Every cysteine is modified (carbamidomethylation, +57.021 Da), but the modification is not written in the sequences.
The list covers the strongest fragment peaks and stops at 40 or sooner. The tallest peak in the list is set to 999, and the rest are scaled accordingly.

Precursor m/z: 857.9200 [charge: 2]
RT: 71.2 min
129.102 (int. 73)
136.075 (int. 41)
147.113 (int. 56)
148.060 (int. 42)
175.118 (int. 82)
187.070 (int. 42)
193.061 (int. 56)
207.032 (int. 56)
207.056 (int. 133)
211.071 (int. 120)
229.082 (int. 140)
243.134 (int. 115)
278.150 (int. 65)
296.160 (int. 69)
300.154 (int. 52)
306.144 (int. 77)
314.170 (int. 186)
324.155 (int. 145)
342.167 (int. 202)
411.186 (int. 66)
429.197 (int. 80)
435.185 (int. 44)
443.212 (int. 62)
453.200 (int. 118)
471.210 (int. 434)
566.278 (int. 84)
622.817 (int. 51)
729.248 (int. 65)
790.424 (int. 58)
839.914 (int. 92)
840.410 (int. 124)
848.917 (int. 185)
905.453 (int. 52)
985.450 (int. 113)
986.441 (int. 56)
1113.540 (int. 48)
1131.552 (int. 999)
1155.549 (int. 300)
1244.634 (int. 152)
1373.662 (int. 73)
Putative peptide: (+42.01)-EGLELPEDEEEKKK (firm)
Molecular formula: C73H119N17O30; Error: -3.2 ppm; Explained intensity: 68%
What each peak is:
- 1131.552: y(9)
- 471.210: b(4)
- 342.167: b(3)
- 314.170: a(3)
- 848.917: p-H2O^2+
- 1244.634: y(10)
- 324.155: b(3)-H2O
- 229.082: b(2)
- 211.071: b(2)-H2O
- 453.200: b(4)-H2O
- 243.134: internal-LE
- 566.278: y(9)^2+
- 129.102: y(1)-H2O
- 1373.662: y(11)
- 443.212: a(4)
- 790.424: y(6)
- 147.113: y(1)
- 905.453: y(7)
- 300.154: internal-GLE
- 622.817: y(10)^2+
- 1113.540: y(9)-H2O

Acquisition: Sample: Homo sapiens. For digestion, trypsin was used. Fragmentation = HCD.